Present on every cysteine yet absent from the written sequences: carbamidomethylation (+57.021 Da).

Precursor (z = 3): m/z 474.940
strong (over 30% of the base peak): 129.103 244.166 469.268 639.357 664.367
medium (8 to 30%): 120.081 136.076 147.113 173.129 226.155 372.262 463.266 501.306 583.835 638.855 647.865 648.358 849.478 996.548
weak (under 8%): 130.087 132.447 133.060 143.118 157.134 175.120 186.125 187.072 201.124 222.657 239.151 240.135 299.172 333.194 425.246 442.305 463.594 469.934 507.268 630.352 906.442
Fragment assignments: {"b2-H2O++": 120.081, "y1-H2O+": 129.103, "y1-NH3+": 130.087, "Imm-Y": 136.076, "y1+": 147.113, "internal-GK": 186.125, "y2-H2O+": 226.155, "b2-H2O+": 239.151, "b2-NH3+": 240.135, "y2+": 244.166, "internal-QGI": 299.172, "internal-FGK": 333.194, "y3+": 372.262, "y7++": 425.246, "parent-NH3+++": 469.268, "y4+": 501.306, "y10++": 583.835, "b11-NH3++": 630.352, "b11++": 638.855, "y11-NH3++": 639.357, "y11++": 647.865, "y5+": 664.367, "y7+": 849.478, "y8+": 996.548}
Matches:
1. KQGIFGKYEKPK 0.99
Modified residues: none
Chemical formula: C67H107N17O17
From protein: Echinoderm microtubule-associated protein-like 4 (Eml4, Q3UMY5)
Residues: 457-468
Taxon: Mus musculus
Precursor neutral mass: 1421.798 Da
Residues whose order the peaks leave open: G3-I4, G6-K7

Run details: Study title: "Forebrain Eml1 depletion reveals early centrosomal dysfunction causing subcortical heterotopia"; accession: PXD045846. Organism: Mus musculus. Sample conditions: strain: Neuro2A; material: cells; genotype: BioID-EML1 wild type; treatment: biotin; dose: 0.05 mM; extract: streptavidin pull-down of biotinylated proteins. The proteins had been digested by trypsin. The instrument was Q Exactive, and the fragmentation method was HCD.